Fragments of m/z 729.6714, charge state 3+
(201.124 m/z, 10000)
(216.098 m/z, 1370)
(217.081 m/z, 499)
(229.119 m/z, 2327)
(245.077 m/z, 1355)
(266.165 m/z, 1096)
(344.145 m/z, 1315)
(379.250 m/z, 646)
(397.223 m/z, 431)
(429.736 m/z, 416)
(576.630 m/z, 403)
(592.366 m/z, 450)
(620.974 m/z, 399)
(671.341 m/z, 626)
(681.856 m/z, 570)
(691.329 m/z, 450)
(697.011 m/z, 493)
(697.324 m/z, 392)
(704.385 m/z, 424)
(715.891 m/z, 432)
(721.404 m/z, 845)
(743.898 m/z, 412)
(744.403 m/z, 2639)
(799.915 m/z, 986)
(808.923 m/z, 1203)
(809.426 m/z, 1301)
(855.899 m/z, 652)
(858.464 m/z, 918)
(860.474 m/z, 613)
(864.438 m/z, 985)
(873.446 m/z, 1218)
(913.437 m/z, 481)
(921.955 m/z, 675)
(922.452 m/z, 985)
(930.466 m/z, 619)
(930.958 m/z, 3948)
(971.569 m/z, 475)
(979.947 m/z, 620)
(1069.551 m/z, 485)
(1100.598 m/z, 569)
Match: DLDEEGS[Phospho]EK[Label:2H(4)]ELHENVLDK[Label:2H(4)] - 99%
Mods: phosphorylation on S7, a SILAC label on K9 and a SILAC label on K18
Monoisotopic mass: 2185.9868 Da
Intensity explained: 77%
Taxon: Homo sapiens
Measured neutral mass: 2185.992 Da
Order taken from the database: E4-K9, E10-L11, N14-V15, D17-K18
Annotation:
mz,ion
201.124,a2
217.081,int(DE-CO)
229.119,b2
245.077,int(DE)
266.165,y2
344.145,b3
379.250,y3
429.736,y7++
592.366,y5
691.329,y17+++
697.011,prec-H3PO4+++
704.385,y6-NH3
715.891,y12-H3PO4++
721.404,y6
744.403,y13-H3PO4++
808.923,y14-H3PO4++
809.426,y14-H3PO4++ isotope
855.899,b15-H3PO4++
858.464,y7
873.446,y15-H3PO4++
913.437,y15-H2O++
930.958,y16-H3PO4++
979.947,y16++
1100.598,y9

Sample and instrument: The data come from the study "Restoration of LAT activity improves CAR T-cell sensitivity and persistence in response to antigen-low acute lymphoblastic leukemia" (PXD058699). Organism of origin: Homo sapiens. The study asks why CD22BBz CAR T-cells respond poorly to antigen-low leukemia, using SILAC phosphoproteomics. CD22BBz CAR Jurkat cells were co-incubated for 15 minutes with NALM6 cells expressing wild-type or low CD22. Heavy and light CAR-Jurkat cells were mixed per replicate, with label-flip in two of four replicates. Sample conditions: strain: Jurkat (CD22BBz CAR clone) co-incubated with NALM6; material: cells; time: 15 min co-incubation; extract: phosphopeptides (TiO2 and Fe-NTA enrichment); fraction: high pH fraction 6. The protease used was trypsin. Which instrument and fragmentation? Q Exactive HF-X and HCD.